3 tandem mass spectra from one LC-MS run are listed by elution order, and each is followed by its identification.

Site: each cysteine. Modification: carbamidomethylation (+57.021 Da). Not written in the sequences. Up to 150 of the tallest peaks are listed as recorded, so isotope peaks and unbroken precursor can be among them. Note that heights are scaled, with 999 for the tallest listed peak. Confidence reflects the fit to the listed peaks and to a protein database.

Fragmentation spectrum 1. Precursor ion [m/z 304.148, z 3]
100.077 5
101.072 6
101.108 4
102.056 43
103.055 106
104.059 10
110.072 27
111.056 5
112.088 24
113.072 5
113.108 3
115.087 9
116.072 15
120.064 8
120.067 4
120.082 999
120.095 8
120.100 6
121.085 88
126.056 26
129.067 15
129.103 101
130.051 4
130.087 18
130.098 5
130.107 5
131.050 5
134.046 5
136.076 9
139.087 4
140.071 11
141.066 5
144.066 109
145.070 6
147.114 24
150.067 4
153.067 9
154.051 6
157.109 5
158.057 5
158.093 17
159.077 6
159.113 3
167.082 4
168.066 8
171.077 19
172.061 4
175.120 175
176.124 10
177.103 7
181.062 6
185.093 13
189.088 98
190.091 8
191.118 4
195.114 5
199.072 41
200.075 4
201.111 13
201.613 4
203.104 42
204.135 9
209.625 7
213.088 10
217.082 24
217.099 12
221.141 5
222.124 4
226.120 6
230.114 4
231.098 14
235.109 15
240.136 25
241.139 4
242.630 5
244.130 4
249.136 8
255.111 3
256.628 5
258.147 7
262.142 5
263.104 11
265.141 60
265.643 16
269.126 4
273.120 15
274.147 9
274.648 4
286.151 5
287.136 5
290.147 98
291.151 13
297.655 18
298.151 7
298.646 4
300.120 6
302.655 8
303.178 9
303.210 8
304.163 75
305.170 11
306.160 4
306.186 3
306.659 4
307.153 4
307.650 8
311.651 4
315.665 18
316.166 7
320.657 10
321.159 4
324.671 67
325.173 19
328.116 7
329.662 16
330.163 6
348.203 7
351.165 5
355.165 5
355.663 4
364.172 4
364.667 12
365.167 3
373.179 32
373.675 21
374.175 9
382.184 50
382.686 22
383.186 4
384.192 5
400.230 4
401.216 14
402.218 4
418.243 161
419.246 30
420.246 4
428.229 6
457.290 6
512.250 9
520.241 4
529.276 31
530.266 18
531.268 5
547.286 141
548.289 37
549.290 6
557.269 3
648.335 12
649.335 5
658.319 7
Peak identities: 175.120 (y1 +R) | 290.147 (y2 +D) | 418.243 (y3 +K) | 209.625 (y3 2+) | 547.286 (y4 +E) | 274.147 (y4 2+) | 648.335 (y5 +T) | 324.671 (y5 2+) | 382.184 (y6 2+ +D) | 263.104 (b2 +FD) | 157.109 (y1-H2O) | 158.093 (y1-NH3) | 273.120 (y2-NH3) | 400.230 (y3-H2O) | 401.216 (y3-NH3) | 201.111 (y3-NH3 2+) | 529.276 (y4-H2O) | 265.141 (y4-H2O 2+) | 315.665 (y5-H2O 2+) | 373.179 (y6-H2O 2+) | 373.675 (y6-NH3 2+) | 235.109 (a2) | 189.088 (internal DT-CO) | 199.072 (internal DT-H2O) | 203.104 (internal TE-CO) | 213.088 (internal TE-H2O) | 217.082 (internal DT) | 231.098 (internal TE) | 240.136 (internal EK-H2O) | 244.130 (internal KD) | 258.147 (internal EK) | 101.108 (imm. K) | 102.056 (imm. E) | 112.088 (imm. R-NH3) | 120.082 (imm. F) | 121.085 (imm. F isotope) | 176.124 (y1 isotope) | 190.091 (internal DT-CO isotope) | 200.075 (internal DT-H2O isotope) | 201.613 (y3-NH3 2+ isotope) | 241.139 (internal EK-H2O isotope) | 265.643 (y4-H2O 2+ isotope) | 274.648 (y4 2+ isotope) | 291.151 (y2 isotope) | 316.166 (y5-H2O 2+ isotope) | 325.173 (y5 2+ isotope) | 374.175 (y6-NH3 2+ isotope) | 382.686 (y6 2+ isotope) | 383.186 (y6 2+ 2nd isotope) | 402.218 (y3-NH3 isotope) | 419.246 (y3 isotope) | 420.246 (y3 2nd isotope) | 548.289 (y4 isotope) | 549.290 (y4 2nd isotope) | 649.335 (y5 isotope)
Candidate: FDTEKDR - 99%
Cleavages seen: 6 of 6

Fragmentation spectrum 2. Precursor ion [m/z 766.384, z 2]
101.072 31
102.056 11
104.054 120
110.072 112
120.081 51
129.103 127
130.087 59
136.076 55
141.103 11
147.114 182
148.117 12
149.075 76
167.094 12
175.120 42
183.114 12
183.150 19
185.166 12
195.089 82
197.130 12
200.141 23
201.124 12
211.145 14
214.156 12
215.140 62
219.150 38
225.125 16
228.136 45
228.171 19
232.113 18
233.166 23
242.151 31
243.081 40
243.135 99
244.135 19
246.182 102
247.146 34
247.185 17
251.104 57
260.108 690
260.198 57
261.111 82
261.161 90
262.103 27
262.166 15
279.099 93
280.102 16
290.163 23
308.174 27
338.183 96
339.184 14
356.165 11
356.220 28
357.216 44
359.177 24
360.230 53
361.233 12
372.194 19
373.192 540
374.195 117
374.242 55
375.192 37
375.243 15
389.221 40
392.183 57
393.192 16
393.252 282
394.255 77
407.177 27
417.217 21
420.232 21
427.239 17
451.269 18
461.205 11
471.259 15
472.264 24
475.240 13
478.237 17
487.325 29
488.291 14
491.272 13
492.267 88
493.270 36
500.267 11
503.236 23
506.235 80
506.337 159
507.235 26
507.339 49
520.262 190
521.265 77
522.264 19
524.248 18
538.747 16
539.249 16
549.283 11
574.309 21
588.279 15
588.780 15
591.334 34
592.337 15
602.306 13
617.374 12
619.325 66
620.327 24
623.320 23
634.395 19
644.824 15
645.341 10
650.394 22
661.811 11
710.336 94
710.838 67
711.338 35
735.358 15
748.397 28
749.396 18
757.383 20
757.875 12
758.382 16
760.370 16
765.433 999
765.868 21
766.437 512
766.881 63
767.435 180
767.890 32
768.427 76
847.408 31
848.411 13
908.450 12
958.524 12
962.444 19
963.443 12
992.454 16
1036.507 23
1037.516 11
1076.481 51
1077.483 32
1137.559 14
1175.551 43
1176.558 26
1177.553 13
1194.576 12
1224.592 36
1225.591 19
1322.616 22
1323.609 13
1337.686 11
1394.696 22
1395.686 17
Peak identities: 175.120 (y1 +R) | 338.183 (y2 +Y) | 524.248 (y4 +AD) | 908.450 (y8) | 1036.507 (y10 +GA) | 1137.559 (y11 +T) | 1224.592 (y12 +S) | 1337.686 (y13 +I) | 1394.696 (y14 +G) | 195.089 (b2 +HG) | 308.174 (b3 +I) | 1194.576 (b13) | 506.235 (y4-H2O) | 417.217 (y7-H2O 2+) | 290.163 (b3-H2O) | 167.094 (a2) | 757.383 (precursor-H2O 2+) | 110.072 (imm. H) | 136.076 (imm. Y) | 339.184 (y2 isotope) | 507.235 (y4-H2O isotope) | 1037.516 (y10 isotope) | 1225.591 (y12 isotope)
Candidate: HGISTGAGVIDADYR - 90%
Cleavages seen: 9 of 14

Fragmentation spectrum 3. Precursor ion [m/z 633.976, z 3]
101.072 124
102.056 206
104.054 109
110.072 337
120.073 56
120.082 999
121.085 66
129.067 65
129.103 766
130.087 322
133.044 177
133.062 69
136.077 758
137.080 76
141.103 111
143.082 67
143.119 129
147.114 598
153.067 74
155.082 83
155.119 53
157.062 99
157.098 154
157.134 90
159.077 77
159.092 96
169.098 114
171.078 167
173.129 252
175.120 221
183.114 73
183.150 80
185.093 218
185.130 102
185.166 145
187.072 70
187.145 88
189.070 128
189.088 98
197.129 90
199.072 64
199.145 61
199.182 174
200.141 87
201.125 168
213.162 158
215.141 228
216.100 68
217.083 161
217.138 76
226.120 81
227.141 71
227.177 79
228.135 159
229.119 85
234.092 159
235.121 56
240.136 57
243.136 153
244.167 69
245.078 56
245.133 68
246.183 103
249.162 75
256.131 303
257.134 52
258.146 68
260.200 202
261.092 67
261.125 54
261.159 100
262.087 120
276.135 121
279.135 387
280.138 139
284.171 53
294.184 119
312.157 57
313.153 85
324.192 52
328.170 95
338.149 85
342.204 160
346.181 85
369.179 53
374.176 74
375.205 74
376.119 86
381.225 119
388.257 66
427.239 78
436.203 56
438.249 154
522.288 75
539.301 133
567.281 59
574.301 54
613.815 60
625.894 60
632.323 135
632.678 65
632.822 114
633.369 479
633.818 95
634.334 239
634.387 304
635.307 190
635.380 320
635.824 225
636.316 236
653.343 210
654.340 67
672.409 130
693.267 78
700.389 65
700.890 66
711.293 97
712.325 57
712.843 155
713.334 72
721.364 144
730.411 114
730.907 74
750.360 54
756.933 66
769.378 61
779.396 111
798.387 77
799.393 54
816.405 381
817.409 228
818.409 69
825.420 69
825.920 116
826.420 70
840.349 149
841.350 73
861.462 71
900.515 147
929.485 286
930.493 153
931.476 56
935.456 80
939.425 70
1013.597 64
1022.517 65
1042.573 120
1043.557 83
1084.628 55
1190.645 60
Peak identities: 147.114 (y1 +K) | 284.171 (y2 +H) | 381.225 (y3 +P) | 438.249 (y4 +G) | 539.301 (y5 +T) | 653.343 (y6 +N) | 816.405 (y7 +Y) | 929.485 (y8 +L) | 1042.573 (y9 +L) | 262.087 (b2 +CT) | 129.103 (y1-H2O) | 130.087 (y1-NH3) | 636.316 (y6-NH3) | 798.387 (y7-H2O) | 693.267 (b7-H2O) | 133.044 (a1) | 234.092 (a2) | 216.100 (internal GTG) | 256.131 (internal TGP) | 276.135 (internal GAF) | 110.072 (imm. H) | 120.082 (imm. F) | 136.077 (imm. Y) | 121.085 (imm. F isotope) | 137.080 (imm. Y isotope) | 257.134 (internal TGP isotope) | 799.393 (y7-H2O isotope) | 817.409 (y7 isotope) | 818.409 (y7 2nd isotope) | 930.493 (y8 isotope)
Candidate: CTYGTGAFLLYNTGPHK - 99%
Cleavages seen: 10 of 16

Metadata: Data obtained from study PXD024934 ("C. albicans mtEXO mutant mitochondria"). Biological source: Candida albicans. The sample: material: isolated mitochondria; extract: FASP trypsin digest. The sample was digested using trypsin. Note that the data were acquired on LTQ Orbitrap Elite with HCD fragmentation.